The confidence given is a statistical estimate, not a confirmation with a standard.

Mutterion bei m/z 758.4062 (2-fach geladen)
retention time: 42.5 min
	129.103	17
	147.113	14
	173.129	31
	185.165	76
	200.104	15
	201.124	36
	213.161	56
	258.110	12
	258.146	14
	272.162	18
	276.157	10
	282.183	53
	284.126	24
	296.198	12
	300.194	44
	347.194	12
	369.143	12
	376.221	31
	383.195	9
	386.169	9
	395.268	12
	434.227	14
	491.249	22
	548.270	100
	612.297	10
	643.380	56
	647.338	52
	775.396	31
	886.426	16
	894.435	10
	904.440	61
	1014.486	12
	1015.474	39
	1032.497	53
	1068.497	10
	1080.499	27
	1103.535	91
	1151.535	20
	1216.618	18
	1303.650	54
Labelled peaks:
y1 147.113
y2 276.157
y3 347.194
y4 434.227
y5 491.249
y6 548.270
y7 647.338
y8 775.396
y9 904.440
y10 1032.497
y11 1103.535
y12 1216.618
y13 1303.650
b2 213.161
b3 300.194
y1-H2O 129.103
y2-H2O 258.146
y9-H2O 886.426
y10-H2O 1014.486
y10-NH3 1015.474
b3-H2O 282.183
b4-H2O 395.268
a2 185.165
LS-CO internal 173.129
AQ internal 200.104
LS internal 201.124
QE internal 258.110
SLA internal 272.162
QEQ internal 386.169
Sequence: VLSLAQEQVGGSAEK
Confidence: 0.99
Calculated monoisotopic mass: 1514.7940 Da | Precursor error: +2.5 ppm | Matched intensity: 82% | Backbone bonds with an ion: 13 of 14 | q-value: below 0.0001 | Taxon: Zalophus californianus | Neutral mass: 1514.798 Da | Order not fixed by the main ion series: V1-L2

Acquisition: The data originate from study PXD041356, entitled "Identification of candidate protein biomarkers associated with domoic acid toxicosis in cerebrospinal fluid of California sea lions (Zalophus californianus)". Sampled organism(s): Zalophus californianus. Conditions of this sample: material: cerebrospinal fluid; setting: stranded animals in rehabilitation, collected post-mortem. Cleavage enzyme: trypsin. Instrument: Orbitrap Fusion Lumos.